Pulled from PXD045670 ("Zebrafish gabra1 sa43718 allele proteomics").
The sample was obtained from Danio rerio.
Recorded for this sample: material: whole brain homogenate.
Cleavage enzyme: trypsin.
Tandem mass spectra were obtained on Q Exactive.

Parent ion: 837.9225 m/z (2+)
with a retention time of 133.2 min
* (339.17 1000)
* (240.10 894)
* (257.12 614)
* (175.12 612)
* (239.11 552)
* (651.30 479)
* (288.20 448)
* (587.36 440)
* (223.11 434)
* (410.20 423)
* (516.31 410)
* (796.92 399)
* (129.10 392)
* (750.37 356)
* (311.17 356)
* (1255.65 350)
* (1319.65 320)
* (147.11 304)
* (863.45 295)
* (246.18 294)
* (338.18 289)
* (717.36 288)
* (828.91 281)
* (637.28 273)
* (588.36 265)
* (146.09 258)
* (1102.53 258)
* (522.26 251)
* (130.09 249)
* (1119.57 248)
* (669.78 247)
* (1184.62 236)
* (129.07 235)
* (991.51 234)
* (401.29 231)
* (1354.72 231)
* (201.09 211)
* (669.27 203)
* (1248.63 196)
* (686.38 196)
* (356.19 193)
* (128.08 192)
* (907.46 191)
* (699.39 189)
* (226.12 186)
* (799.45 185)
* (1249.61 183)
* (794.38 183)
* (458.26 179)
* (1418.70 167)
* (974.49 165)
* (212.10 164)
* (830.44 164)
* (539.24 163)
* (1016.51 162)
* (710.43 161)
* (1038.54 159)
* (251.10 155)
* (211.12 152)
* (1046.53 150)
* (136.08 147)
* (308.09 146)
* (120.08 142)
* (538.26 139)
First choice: QQVAEQQLVEM[Oxidation]EVK
Estimated probability: 99%
PTMs: oxidation on M11 | Precursor error: +0.6 ppm | Backbone bonds with an ion: 11 of 13 | Protein match: Myosin-9 isoform X1 (myh9b, A0AC58J082) | Position in protein: 864-877 | Measured neutral mass: 1673.830 Da | Residues the ladder does not order: M11-E12
Peak annotations: [(339.17, "b_3-NH3"), (240.10, "b_2-NH3"), (257.12, "b_2"), (239.11, "b_2-H2O"), (651.30, "y_5"), (410.20, "b_4-NH3"), (129.10, "y_1-H2O"), (750.37, "y_6"), (1255.65, "y_11-CH4SO"), (1319.65, "y_11"), (147.11, "y_1"), (863.45, "y_7"), (246.18, "y_2"), (338.18, "b_3-H2O"), (828.91, "parent-H2O++"), (1102.53, "y_9-NH3"), (522.26, "y_4"), (130.09, "y_1-NH3"), (1119.57, "y_9"), (1184.62, "y_10-CH4SO"), (991.51, "y_8"), (1354.72, "y_12-CH4SO"), (201.09, "int(AE)"), (1248.63, "y_10"), (686.38, "y_6-CH4SO"), (356.19, "b_3"), (907.46, "b_8-H2O"), (799.45, "y_7-CH4SO"), (794.38, "b_7-H2O"), (458.26, "y_4-CH4SO"), (1418.70, "y_12"), (974.49, "y_8-NH3"), (539.24, "b_5-NH3"), (538.26, "b_5-H2O")]